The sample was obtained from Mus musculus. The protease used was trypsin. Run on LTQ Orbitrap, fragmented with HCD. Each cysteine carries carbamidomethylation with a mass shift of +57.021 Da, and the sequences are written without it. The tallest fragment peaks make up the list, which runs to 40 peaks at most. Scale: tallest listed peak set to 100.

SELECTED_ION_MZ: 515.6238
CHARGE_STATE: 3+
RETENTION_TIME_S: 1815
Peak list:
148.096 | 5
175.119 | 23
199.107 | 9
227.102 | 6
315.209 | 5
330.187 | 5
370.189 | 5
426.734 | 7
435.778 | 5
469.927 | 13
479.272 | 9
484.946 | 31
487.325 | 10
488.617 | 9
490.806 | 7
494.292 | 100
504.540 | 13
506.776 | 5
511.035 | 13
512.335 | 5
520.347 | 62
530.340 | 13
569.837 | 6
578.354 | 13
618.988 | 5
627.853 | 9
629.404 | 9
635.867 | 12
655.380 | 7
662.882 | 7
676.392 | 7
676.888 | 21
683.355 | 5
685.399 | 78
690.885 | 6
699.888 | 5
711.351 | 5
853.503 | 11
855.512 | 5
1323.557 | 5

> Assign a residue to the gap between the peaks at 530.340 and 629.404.
Peak-to-peak difference 99.064; matches valine (V), residue mass 99.068.

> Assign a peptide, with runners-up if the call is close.
[Dimethyl]-M[Oxidation]VDREQLVQK[Dimethyl]AR
Match confidence: 90%

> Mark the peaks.
- y(1), 175.119
- y(4), 530.340
- y(5), 629.404
- y(5)(2+), 315.209
- y(7)(2+), 435.778
- y(9)(2+), 578.354
- y(10)(2+), 635.867
- y(11)(2+), 685.399
- y(9)-NH3(2+), 569.837
- y(11)-H2O(2+), 676.392
- y(11)-NH3(2+), 676.888
- parent-CH4SO(3+), 494.292

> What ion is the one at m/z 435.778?
The peak at m/z 435.778 is the ion y(7)(2+), which here means the last 7 residues (QLVQKAR), charge 2+.